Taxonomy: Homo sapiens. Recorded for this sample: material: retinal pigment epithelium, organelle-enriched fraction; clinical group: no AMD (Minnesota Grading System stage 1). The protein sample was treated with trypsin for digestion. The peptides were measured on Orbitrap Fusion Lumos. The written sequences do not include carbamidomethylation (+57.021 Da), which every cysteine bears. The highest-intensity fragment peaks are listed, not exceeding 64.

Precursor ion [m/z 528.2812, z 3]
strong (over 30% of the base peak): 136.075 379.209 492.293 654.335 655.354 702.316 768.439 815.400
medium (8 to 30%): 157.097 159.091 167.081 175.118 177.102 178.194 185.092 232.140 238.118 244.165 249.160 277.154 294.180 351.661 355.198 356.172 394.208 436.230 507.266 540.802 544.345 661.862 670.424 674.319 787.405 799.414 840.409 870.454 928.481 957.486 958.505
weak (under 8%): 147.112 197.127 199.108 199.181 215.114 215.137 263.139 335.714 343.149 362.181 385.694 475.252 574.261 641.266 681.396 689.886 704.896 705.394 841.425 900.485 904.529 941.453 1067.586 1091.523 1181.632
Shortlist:
  SSQRDQILYLFGR [confident]
Cleavages seen: 9 of 12
Source protein: Testis-expressed protein 2 (TEX2, Q8IWB9)
Protein positions: 680-692
Protein's organism: Homo sapiens
Neutral mass: 1581.822 Da
Order taken from the database: Q3-D5
Ions assigned: 175.118 [y1], 232.140 [y2], 379.209 [y3], 492.293 [y4], 655.354 [y5], 768.439 [y6], 704.896 [y11++], 574.261 [b5], 702.316 [b6], 351.661 [b6++], 815.400 [b7], 928.481 [b8], 215.114 [y2-NH3], 362.181 [y3-NH3], 343.149 [b6-NH3++], 674.319 [a6], 787.405 [a7], 900.485 [a8], 249.160 [int(LY-CO)], 277.154 [int(LY)], 136.075 [Y immonium], 705.394 [y11++ isotope]